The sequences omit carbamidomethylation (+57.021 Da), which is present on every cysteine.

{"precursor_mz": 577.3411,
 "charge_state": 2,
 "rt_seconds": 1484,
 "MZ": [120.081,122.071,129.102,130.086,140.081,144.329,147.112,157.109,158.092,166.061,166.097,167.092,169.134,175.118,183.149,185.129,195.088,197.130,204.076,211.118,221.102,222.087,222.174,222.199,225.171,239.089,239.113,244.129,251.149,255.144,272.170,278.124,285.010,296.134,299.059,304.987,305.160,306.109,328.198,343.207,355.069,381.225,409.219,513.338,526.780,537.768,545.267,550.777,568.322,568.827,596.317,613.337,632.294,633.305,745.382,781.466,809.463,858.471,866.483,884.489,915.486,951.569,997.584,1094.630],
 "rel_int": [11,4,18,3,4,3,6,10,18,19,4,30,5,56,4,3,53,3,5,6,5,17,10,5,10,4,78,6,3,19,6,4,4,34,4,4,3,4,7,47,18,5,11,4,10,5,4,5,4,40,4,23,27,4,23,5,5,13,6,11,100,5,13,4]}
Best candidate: RLASGQPVGLR
Conf.: confident, 99%
Not ruled out: none in contention
Chemical formula: C49H88N18O14; Theoretical neutral mass: 1152.6727 Da; Mass error: -4.4 ppm; From protein: Glutamine--tRNA ligase (Qars1, Q8BML9); Protein positions: 629-639; Neutral mass: 1152.668 Da; Residues the ladder does not order: A3-Q6, P7-V8
Explained peaks: y1-H2O 157.109; y1-NH3 158.092; y1 175.118; y3-NH3 328.198; parent-NH3(2+) 568.827; b6-NH3 596.317; b6 613.337; a8 781.466; b8 809.463; b9 866.483; y9 884.489; y10 997.584

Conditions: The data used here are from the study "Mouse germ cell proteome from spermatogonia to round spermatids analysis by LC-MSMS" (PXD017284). Organism: Mus musculus. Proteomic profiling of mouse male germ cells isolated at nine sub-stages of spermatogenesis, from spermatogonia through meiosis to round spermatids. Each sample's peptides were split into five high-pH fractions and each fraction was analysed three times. Recorded for this sample: material: male germ cells; fraction: fraction 5. Protease for the digest: trypsin. The instrument in this experiment was Q Exactive HF; ions were fragmented by HCD.